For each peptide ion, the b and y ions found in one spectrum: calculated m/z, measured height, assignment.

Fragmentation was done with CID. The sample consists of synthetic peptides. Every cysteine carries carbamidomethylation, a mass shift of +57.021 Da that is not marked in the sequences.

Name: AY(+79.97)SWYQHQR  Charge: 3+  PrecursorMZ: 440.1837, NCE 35
175.119	14 y1
220.622	8 y3^2+
284.651	2 y4^2+
303.178	20 y2
315.074	32 b2
366.183	18 y5^2+
402.106	9 b3
459.222	18 y6^2+
502.738	100 y7^2+
508.687	7 b7^2+
568.295	16 y4
572.716	2 b8^2+
588.185	6 b4
624.253	72 y8^2+
731.358	9 y5
751.249	20 b5
879.307	1 b6

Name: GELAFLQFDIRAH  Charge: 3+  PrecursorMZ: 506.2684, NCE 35
156.077	2 y1
187.071	13 b2
248.653	6 y4^2+
300.155	13 b3
371.193	13 b4
379.701	6 y6^2+
383.215	2 y3
443.730	8 y7^2+
496.299	6 y4
500.272	7 y8^2+
518.261	2 b5
573.806	59 y9^2+
609.325	69 y10^2+
611.326	2 y5
631.345	7 b6
645.846	3 b11^2+
665.867	100 y11^2+
681.364	2 b12^2+
730.388	2 y12^2+
758.394	5 y6
759.404	3 b7

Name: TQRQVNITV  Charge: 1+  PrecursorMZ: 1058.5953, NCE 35
386.215	67 b3
446.261	4 y4
514.273	31 b4
613.342	28 b5
673.388	4 y6
727.385	85 b6
829.489	67 y7
840.469	59 b7
941.516	100 b8
957.548	37 y8

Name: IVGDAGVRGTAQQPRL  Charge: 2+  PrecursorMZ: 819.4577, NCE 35
385.256	3 y3
513.314	2 y4
591.839	1 y11^2+
627.357	100 y12^2+
641.373	2 y5
675.860	2 b14^2+
684.871	1 y13^2+
712.410	2 y6
713.381	2 y14^2+
753.910	10 b15^2+
762.916	81 y15^2+
768.436	3 b8
870.479	11 y8
997.543	1 b11
1125.601	3 b12
1253.707	9 y12

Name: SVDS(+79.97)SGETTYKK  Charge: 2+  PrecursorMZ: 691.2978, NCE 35
275.208	17 y2
302.135	21 b3
385.208	2 y6^2+
413.719	8 y7^2+
438.271	46 y3
457.235	13 y8^2+
469.133	10 b4
539.319	28 y4
540.734	100 y9^2+
556.165	11 b5
598.248	69 y10^2+
613.187	24 b6
618.245	24 b11^2+
640.366	87 y5
647.782	27 y11^2+
742.229	8 b7
769.409	10 y6
826.430	48 y7
843.277	9 b8
913.463	59 y8
944.324	8 b9
1080.461	23 y9
1107.388	4 b10
1195.488	20 y10
1235.483	19 b11

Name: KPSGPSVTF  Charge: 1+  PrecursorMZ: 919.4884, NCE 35
313.187	7 b3
366.202	4 y3
370.208	8 b4
550.287	18 y5
554.293	7 b6
607.309	65 y6
653.362	100 b7
694.341	28 y7
754.409	75 b8
791.393	69 y8

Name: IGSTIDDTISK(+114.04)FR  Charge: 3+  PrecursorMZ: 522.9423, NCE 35
171.113	12 b2
175.119	6 y1
258.145	5 b3
282.666	4 y3^2+
322.187	36 y2
326.182	39 y4^2+
359.193	2 b4
382.724	15 y5^2+
433.248	18 y6^2+
472.277	8 b5
490.762	19 y7^2+
548.275	14 y8^2+
564.325	32 y3
587.304	5 b6
604.817	35 y9^2+
623.320	3 b11^2+
651.357	100 y4
655.341	16 y10^2+
696.854	2 b12^2+
698.857	82 y11^2+
702.330	7 b7
727.368	92 y12^2+
764.441	8 y5
803.378	20 b8
865.489	2 y6
916.462	3 b9
980.516	1 y7
1003.494	1 b10
1095.543	1 y8

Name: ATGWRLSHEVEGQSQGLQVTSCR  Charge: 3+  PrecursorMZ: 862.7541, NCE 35
311.652	4 y5^2+
335.150	4 y2
343.193	2 b6^2+
416.193	4 b4
422.182	20 y3
455.238	11 b8^2+
460.735	4 y8^2+
519.759	20 b9^2+
523.229	48 y4
524.764	7 y9^2+
568.280	7 y10^2+
569.294	30 b10^2+
572.294	9 b5
622.298	35 y5
632.309	9 y11^2+
633.815	43 b11^2+
660.820	11 y12^2+
662.326	39 b12^2+
685.378	20 b6
725.341	13 y13^2+
726.355	65 b13^2+
750.356	67 y6
769.871	30 b14^2+
772.410	24 b7
774.875	26 y14^2+
833.900	78 b15^2+
839.397	28 y15^2+
863.440	2 y7
907.926	9 y16^2+
909.469	24 b8
918.953	41 b17^2+
920.462	100 y8
951.442	7 y17^2+
982.982	24 b18^2+
1007.984	4 y18^2+
1032.516	70 b19^2+
1038.512	22 b9
1048.520	28 y9
1083.040	28 b20^2+
1086.035	7 y19^2+
1126.556	15 b21^2+
1135.552	35 y10
1137.580	30 b10
1179.074	2 y20^2+
1206.572	9 b22^2+
1207.585	13 y21^2+
1258.109	4 y22^2+
1263.611	4 y11
1266.623	9 b11
1320.632	13 y12
1323.644	9 b12
1449.675	11 y13
1451.703	9 b13

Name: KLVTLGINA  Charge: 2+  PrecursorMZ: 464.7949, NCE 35
204.098	52 y2
242.186	5 b2
317.182	3 y3
341.255	55 b3
363.250	13 b7^2+
374.203	31 y4
420.271	69 b8^2+
442.302	44 b4
487.287	15 y5
555.386	58 b5
588.335	51 y6
612.408	17 b6
687.404	6 y7
725.492	100 b7
839.535	9 b8

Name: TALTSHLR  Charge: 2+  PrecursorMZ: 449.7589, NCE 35
173.092	23 b2
175.119	5 y1
256.651	3 y4^2+
286.176	8 b3
288.203	6 y2
307.174	4 y5^2+
363.716	100 y6^2+
387.224	9 b4
399.235	17 y7^2+
425.262	13 y3
474.256	1 b5
512.294	32 y4
611.315	4 b6
613.342	74 y5
724.399	5 b7
726.426	45 y6
797.463	1 y7

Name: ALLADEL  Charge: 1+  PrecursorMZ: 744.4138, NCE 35
298.213	9 b3
369.250	12 b4
376.171	2 y3
447.209	11 y4
484.277	27 b5
560.293	28 y5
613.319	100 b6

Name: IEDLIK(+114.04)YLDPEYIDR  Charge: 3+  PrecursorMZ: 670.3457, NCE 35
243.134	19 b2
283.650	1 y4^2+
290.146	4 y2
358.161	18 b3
396.698	100 y6^2+
403.230	10 y3
454.211	26 y7^2+
471.245	32 b4
495.269	4 b7^2+
510.753	5 y8^2+
551.811	4 b8^2+
566.293	35 y4
584.329	44 b5
592.285	49 y9^2+
609.324	56 b9^2+
657.851	3 b10^2+
695.336	14 y5
713.354	96 y10^2+
722.372	4 b11^2+
769.896	30 y11^2+
792.389	96 y6
803.904	5 b12^2+
826.467	44 b6
860.446	9 b13^2+
883.952	71 y13^2+
907.416	65 y7
917.959	2 b14^2+
948.473	24 y14^2+
989.530	14 b7
1020.500	7 y8
1102.614	12 b8
1183.563	4 y9
1217.641	24 b9

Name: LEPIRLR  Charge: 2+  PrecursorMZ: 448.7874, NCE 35
175.119	4 y1
243.134	4 b2
288.203	2 y2
327.724	100 y5^2+
392.245	5 y6^2+
557.388	1 y4
609.372	2 b5
654.441	15 y5
722.456	4 b6